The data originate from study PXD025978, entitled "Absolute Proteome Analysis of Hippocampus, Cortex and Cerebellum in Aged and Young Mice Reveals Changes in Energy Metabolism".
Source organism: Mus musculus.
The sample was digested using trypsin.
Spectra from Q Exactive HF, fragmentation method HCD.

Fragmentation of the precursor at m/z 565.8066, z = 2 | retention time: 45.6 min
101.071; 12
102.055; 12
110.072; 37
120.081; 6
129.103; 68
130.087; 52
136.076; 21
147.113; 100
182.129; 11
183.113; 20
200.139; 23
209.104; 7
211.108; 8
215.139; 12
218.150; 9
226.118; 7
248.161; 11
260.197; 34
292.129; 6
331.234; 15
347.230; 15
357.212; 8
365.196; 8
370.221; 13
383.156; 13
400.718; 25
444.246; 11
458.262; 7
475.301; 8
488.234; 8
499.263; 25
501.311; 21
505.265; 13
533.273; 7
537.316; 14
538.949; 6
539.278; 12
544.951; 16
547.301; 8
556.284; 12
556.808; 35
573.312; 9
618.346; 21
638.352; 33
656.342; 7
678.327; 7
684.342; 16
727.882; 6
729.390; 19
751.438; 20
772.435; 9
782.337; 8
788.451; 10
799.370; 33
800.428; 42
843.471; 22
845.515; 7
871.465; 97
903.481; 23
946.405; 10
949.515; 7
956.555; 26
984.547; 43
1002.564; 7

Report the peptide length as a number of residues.
Residues: 10.

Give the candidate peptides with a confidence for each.
1. QVDGLIQETK: confident, 99%

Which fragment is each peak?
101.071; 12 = a1
102.055; 12 = immonium E
110.072; 37 = unknown
120.081; 6 = unknown
129.103; 68 = y1-18
130.087; 52 = y1-17
136.076; 21 = unknown
147.113; 100 = y1
182.129; 11 = unknown
183.113; 20 = unknown
200.139; 23 = a2
209.104; 7 = unknown
211.108; 8 = b2-17
215.139; 12 = unknown
218.150; 9 = unknown
226.118; 7 = unknown
248.161; 11 = y2
260.197; 34 = unknown
292.129; 6 = unknown
331.234; 15 = unknown
347.230; 15 = unknown
357.212; 8 = y6-18(2+)
365.196; 8 = unknown
370.221; 13 = unknown
383.156; 13 = b4-17
400.718; 25 = unknown
444.246; 11 = unknown
458.262; 7 = unknown
475.301; 8 = unknown
488.234; 8 = y4-17
499.263; 25 = unknown
501.311; 21 = unknown
505.265; 13 = y4
533.273; 7 = unknown
537.316; 14 = unknown
538.949; 6 = unknown
539.278; 12 = unknown
544.951; 16 = unknown
547.301; 8 = unknown
556.284; 12 = unknown
556.808; 35 = unknown
573.312; 9 = unknown
618.346; 21 = y5
638.352; 33 = unknown
656.342; 7 = unknown
678.327; 7 = unknown
684.342; 16 = unknown
727.882; 6 = unknown
729.390; 19 = unknown
751.438; 20 = unknown
772.435; 9 = unknown
782.337; 8 = unknown
788.451; 10 = y7
799.370; 33 = unknown
800.428; 42 = unknown
843.471; 22 = unknown
845.515; 7 = unknown
871.465; 97 = unknown
903.481; 23 = y8
946.405; 10 = unknown
949.515; 7 = unknown
956.555; 26 = unknown
984.547; 43 = unknown
1002.564; 7 = unknown
Probable second peptide in the scan: RNVEGQDM[+15.9949]LYQSLK [z=3] - y2 at 260.197; y3 at 347.230; b3 at 370.221; b4 at 499.263; b5 at 556.284; y5 at 638.352; b6 at 684.342; y6 at 751.438; b7 at 799.370; b8 at 946.405